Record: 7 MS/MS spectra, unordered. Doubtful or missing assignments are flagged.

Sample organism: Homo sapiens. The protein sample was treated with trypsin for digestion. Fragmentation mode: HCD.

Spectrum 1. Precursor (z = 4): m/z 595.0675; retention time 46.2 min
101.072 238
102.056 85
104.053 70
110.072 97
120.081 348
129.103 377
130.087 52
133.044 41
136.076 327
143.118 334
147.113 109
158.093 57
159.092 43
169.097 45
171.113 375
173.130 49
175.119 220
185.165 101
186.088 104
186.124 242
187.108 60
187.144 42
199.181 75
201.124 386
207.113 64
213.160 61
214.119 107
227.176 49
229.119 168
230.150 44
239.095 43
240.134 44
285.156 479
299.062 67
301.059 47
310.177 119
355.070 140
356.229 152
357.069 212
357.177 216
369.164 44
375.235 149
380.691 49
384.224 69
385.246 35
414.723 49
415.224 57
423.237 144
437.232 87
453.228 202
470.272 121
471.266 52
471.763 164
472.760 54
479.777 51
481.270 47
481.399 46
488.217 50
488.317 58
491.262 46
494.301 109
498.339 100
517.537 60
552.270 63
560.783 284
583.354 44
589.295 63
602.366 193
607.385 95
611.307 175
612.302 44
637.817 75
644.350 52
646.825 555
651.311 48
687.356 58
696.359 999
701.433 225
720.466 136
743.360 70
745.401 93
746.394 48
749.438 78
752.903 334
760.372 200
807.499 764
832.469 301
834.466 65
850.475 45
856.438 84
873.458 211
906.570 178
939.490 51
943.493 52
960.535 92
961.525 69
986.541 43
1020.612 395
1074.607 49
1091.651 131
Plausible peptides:
  FKQQGGNIIVATPGRLEDMFR: 90%
Mods: none
Matched intensity: 37%
Taxon: Homo sapiens
Precursor neutral mass: 2376.241 Da
Annotation: 101.072 = imm. Q, 102.056 = imm. E, 104.053 = imm. M, 120.081 = imm. F, 158.093 = y1-NH3, 175.119 = y1, 285.156 = GNI internal, 380.691 = b7^2+, 385.246 = IVAT internal, 437.232 = b8^2+, 453.228 = y3, 552.270 = y9-NH3^2+, 560.783 = y9^2+, 611.307 = y10^2+, 637.817 = y11-H2O^2+, 646.825 = y11^2+, 687.356 = y12-H2O^2+, 696.359 = y12^2+, 752.903 = y13^2+, 760.372 = b7, 832.469 = b16-NH3^2+, 856.438 = b8-NH3, 873.458 = b8, 986.541 = b9

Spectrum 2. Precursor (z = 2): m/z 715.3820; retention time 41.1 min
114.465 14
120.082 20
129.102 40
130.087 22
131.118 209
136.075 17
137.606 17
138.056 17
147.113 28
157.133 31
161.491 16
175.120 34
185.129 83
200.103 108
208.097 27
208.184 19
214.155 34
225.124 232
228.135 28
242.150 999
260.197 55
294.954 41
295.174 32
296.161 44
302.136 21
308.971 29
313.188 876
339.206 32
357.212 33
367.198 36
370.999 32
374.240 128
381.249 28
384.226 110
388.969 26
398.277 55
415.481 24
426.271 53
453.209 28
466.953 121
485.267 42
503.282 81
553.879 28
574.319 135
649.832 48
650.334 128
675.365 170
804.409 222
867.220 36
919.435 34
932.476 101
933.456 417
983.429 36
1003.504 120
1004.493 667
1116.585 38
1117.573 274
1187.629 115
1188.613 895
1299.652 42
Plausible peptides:
  IQALAEETAQ[Deamidated]NLK: 98%
Mods: deamidation on Q10
Matched intensity: 80%
Taxon: Homo sapiens
Precursor neutral mass: 1428.749 Da
Annotation: 129.102 = y1-H2O, 130.087 = y1-NH3, 147.113 = y1, 157.133 = AL-CO internal, 185.129 = AL internal, 200.103 = QA internal, 214.155 = a2, 225.124 = b2-NH3, 228.135 = NL internal, 242.150 = b2, 260.197 = y2, 295.174 = b3-H2O, 296.161 = b3-NH3, 302.136 = ETA internal, 313.188 = b3, 357.212 = y3-NH3, 374.240 = y3, 384.226 = QALA internal, 398.277 = a4, 426.271 = b4, 503.282 = y4, 574.319 = y5, 649.832 = y12-H2O^2+, 675.365 = y6, 804.409 = y7, 933.456 = y8, 1004.493 = y9, 1117.573 = y10, 1188.613 = y11, 1299.652 = y12-NH3

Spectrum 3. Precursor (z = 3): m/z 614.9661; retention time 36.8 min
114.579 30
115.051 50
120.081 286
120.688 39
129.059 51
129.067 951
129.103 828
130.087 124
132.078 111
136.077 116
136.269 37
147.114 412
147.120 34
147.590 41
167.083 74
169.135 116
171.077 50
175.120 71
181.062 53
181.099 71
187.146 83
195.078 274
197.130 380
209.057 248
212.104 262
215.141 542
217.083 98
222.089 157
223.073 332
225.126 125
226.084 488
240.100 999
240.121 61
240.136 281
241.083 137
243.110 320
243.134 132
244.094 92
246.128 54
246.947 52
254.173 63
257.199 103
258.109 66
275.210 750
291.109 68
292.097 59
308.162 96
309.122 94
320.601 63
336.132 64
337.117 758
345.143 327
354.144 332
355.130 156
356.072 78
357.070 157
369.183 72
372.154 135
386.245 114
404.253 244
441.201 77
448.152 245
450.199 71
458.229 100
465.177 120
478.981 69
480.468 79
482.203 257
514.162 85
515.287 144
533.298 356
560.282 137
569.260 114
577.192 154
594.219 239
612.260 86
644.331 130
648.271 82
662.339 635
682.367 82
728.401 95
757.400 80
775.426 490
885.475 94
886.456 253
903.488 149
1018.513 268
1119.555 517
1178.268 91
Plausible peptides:
  [Gln->pyro-Glu]-QQNQEITDQLEEEKK: 99%
Mods: cyclisation to pyroglutamate on the N-terminus
Matched intensity: 66%
Taxon: Homo sapiens
Precursor neutral mass: 1841.876 Da
Annotation: 129.103 = y1-H2O, 130.087 = y1-NH3, 147.114 = y1, 187.146 = IT-CO internal, 197.130 = IT-H2O internal, 212.104 = a2, 215.141 = IT internal, 217.083 = TD internal, 222.089 = b2-H2O, 223.073 = b2-NH3, 225.126 = EI-H2O internal, 240.100 = b2, 243.110 = QN internal, 243.134 = EI internal, 244.094 = DQ internal, 257.199 = y2-H2O, 258.109 = QE internal, 275.210 = y2, 336.132 = b3-H2O, 337.117 = b3-NH3, 345.143 = TDQ internal, 354.144 = b3, 372.154 = NQE internal, 386.245 = y3-H2O, 404.253 = y3, 458.229 = ITDQ internal, 465.177 = b4-NH3, 482.203 = b4, 515.287 = y4-H2O, 533.298 = y4, 560.282 = y9^2+, 594.219 = b5-NH3, 644.331 = y5-H2O, 662.339 = y5, 775.426 = y6, 885.475 = y7-H2O, 886.456 = y7-NH3, 903.488 = y7, 1018.513 = y8, 1119.555 = y9

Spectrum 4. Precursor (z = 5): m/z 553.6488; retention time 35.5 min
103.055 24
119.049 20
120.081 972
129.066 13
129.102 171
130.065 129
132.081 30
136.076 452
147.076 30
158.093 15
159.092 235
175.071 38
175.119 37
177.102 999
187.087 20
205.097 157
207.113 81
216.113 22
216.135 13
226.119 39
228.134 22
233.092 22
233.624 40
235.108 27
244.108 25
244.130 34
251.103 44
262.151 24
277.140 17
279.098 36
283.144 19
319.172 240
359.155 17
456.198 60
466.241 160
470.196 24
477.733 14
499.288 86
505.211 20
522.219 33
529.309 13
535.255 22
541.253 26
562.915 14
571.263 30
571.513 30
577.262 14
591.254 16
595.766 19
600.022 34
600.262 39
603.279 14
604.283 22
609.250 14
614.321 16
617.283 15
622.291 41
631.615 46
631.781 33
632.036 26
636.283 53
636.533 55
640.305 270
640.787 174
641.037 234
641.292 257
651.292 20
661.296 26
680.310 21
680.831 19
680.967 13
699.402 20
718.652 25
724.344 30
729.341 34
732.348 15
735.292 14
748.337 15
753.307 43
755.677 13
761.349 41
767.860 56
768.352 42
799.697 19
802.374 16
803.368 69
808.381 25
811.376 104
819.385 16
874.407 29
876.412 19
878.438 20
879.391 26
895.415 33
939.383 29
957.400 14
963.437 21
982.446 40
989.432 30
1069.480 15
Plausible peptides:
  GFYDKDSSGWSSSKDKDAYSSFGSR: 99%
Mods: none
Matched intensity: 68%
Taxon: Homo sapiens
Precursor neutral mass: 2763.208 Da
Annotation: 120.081 = imm. F, 136.076 = imm. Y, 147.076 = SS-CO internal, 158.093 = y1-NH3, 159.092 = imm. W, 175.071 = SS internal, 175.119 = y1, 177.102 = a2, 187.087 = b2-H2O, 205.097 = b2, 207.113 = AY-CO internal, 216.113 = GW-CO internal, 216.135 = SK internal, 233.092 = YS-H2O internal, 233.624 = y4^2+, 235.108 = AY internal, 244.108 = GW internal, 244.130 = DK internal, 251.103 = YS internal, 262.151 = y2, 277.140 = y5^2+, 279.098 = YD internal, 319.172 = y3, 359.155 = DKD internal, 466.241 = y4, 470.196 = b9-H2O^2+, 522.219 = YDKD internal, 541.253 = y15^3+, 603.279 = y16^3+, 622.291 = y17^3+, 640.305 = y6, 651.292 = y18^3+, 680.310 = y19^3+, 680.831 = y12^2+, 718.652 = y20^3+, 724.344 = y13^2+, 761.349 = y21^3+, 767.860 = y14^2+, 799.697 = y22^3+, 802.374 = y15-H2O^2+, 803.368 = y7, 811.376 = y15^2+, 874.407 = y8, 879.391 = b16-H2O^2+, 895.415 = y16-H2O^2+, 939.383 = b9-H2O, 957.400 = b9, 989.432 = y9

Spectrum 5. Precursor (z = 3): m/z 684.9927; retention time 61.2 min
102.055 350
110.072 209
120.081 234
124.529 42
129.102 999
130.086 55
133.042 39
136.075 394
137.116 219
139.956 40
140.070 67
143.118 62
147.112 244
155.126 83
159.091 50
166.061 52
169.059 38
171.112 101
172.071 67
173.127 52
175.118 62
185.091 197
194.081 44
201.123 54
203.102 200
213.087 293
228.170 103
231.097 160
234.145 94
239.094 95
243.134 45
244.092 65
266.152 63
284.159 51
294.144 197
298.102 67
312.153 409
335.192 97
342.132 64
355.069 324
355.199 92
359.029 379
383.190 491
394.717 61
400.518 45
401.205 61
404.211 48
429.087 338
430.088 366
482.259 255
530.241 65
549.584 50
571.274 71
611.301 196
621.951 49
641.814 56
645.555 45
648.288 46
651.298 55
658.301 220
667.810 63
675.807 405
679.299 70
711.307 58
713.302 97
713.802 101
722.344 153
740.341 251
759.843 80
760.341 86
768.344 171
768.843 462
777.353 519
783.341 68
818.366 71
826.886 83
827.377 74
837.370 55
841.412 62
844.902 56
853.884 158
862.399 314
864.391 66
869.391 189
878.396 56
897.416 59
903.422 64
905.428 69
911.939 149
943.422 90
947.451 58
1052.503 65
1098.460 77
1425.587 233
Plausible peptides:
  ETVAVKPTEN[Deamidated]NEEEFTSK: 55%
  ETVAVKPTENN[Deamidated]EEEFTSK: 45%
The peaks do not settle the modification site.
Taxon: Homo sapiens
Precursor neutral mass: 2051.956 Da
Annotation, assuming the first: 102.055 = a1, 120.081 = imm. F, 129.102 = y1-H2O, 130.086 = y1-NH3, 143.118 = VA-CO internal, 147.112 = y1, 171.112 = VA internal, 173.127 = TV-CO internal, 201.123 = TV internal, 203.102 = a2, 213.087 = b2-H2O, 228.170 = VK internal, 231.097 = b2, 234.145 = y2, 244.092 = NE internal, 312.153 = b3-H2O, 335.192 = y3, 383.190 = b4-H2O, 401.205 = b4, 482.259 = y4, 611.301 = y5, 713.302 = y12^2+, 713.802 = y12^2+ 13C, 722.344 = y6-H2O, 740.341 = y6, 768.344 = y13-H2O^2+, 768.843 = y13-NH3^2+, 777.353 = y13^2+, 818.366 = y14-NH3^2+, 826.886 = y14^2+, 853.884 = y15-NH3^2+, 862.399 = y15^2+, 869.391 = y7, 903.422 = y16-NH3^2+, 911.939 = y16^2+, 1098.460 = y9, 1425.587 = y12

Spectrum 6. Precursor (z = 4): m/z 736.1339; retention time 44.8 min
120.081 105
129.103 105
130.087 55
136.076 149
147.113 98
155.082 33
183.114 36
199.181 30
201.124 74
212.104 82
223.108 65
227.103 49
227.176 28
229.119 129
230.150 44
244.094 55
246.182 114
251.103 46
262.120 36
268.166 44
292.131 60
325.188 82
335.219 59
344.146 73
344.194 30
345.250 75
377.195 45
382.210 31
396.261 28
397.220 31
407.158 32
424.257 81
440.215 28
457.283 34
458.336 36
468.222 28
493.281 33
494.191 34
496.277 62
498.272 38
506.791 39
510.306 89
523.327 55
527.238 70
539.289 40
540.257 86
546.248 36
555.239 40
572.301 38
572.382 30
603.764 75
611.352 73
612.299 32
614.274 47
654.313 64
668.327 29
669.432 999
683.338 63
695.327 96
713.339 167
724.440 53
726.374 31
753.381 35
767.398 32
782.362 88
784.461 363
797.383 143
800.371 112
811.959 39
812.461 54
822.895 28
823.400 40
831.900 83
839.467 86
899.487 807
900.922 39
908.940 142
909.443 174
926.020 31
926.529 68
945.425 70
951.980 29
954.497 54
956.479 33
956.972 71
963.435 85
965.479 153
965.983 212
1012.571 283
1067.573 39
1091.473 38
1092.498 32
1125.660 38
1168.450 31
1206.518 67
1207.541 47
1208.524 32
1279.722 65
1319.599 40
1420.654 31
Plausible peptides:
  FNQHSVSYQDLTKNPGLLDDPNLVVK: 99%
Mods: none
Matched intensity: 81%
Taxon: Homo sapiens
Precursor neutral mass: 2940.506 Da
Annotation: 120.081 = imm. F, 129.103 = y1-H2O, 130.087 = y1-NH3, 136.076 = imm. Y, 147.113 = y1, 155.082 = PG internal, 199.181 = LL-CO internal, 201.124 = DL-CO internal, 212.104 = NP internal, 223.108 = SY-CO internal, 227.176 = LL internal, 229.119 = DL internal, 230.150 = TK internal, 244.094 = QD internal, 246.182 = y2, 251.103 = SY internal, 262.120 = b2, 268.166 = PGL internal, 292.131 = YQ internal, 325.188 = PNL internal, 335.219 = y6^2+, 344.146 = LDD internal, 344.194 = TKN internal, 345.250 = y3, 382.210 = NPGL internal, 397.220 = KNPG internal, 407.158 = YQD internal, 424.257 = PNLV internal, 440.215 = DPNL internal, 458.336 = y4, 494.191 = SYQD internal, 496.277 = PGLLD internal, 498.272 = y9-NH3^2+, 506.791 = y9^2+, 523.327 = PNLVV internal, 527.238 = b4, 546.248 = b9^2+, 572.382 = y5, 603.764 = b10^2+, 614.274 = b5, 669.432 = y6, 695.327 = b6-H2O, 713.339 = b6, 782.362 = b7-H2O, 784.461 = y7, 800.371 = b7, 811.959 = y15^2+, 812.461 = y15^2+ 13C, 822.895 = b14-H2O^2+, 823.400 = b14-H2O^2+ 13C, 831.900 = b14^2+, 899.487 = y8, 908.940 = b16^2+, 909.443 = b16^2+ 13C, 926.020 = y17^2+, 945.425 = b8-H2O, 956.479 = b17-H2O^2+, 956.972 = b17-NH3^2+, 963.435 = b8, 965.479 = b17^2+, 965.983 = b17^2+ 13C, 1012.571 = y9, 1125.660 = y10, 1206.518 = b10, 1279.722 = y12, 1319.599 = b11, 1420.654 = b12

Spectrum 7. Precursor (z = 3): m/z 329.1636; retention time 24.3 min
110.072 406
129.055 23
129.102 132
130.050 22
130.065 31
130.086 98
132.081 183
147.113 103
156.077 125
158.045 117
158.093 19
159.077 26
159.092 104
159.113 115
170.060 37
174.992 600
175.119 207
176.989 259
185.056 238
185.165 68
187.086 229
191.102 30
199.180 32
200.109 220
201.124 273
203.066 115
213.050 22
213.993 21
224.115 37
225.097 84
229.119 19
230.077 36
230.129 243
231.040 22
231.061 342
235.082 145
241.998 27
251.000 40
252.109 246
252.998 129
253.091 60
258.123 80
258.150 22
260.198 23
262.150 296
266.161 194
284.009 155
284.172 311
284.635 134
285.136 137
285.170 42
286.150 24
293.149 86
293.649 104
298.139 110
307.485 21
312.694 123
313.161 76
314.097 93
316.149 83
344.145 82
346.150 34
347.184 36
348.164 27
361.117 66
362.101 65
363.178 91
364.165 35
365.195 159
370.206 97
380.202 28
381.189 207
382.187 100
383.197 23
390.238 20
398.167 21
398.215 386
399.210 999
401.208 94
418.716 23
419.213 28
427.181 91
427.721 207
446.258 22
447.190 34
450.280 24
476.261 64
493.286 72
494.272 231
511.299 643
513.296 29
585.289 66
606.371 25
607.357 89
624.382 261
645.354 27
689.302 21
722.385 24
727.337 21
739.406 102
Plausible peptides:
  MN[Deamidated]DILNHK: 99%
Mods: deamidation on N2
Matched intensity: 34%
Taxon: Homo sapiens
Precursor neutral mass: 984.469 Da
Annotation: 110.072 = imm. H, 129.102 = y1-H2O, 130.086 = y1-NH3, 147.113 = y1, 266.161 = y2-H2O, 284.172 = y2, 312.694 = y5^2+, 344.145 = N[Deamidated]DI internal, 362.101 = b3, 365.195 = LNH internal, 370.206 = y6^2+, 380.202 = y3-H2O, 381.189 = y3-NH3, 398.215 = y3, 418.716 = y7-H2O^2+, 419.213 = y7-NH3^2+, 427.721 = y7^2+, 493.286 = y4-H2O, 494.272 = y4-NH3, 511.299 = y4, 607.357 = y5-NH3, 624.382 = y5, 722.385 = y6-NH3, 739.406 = y6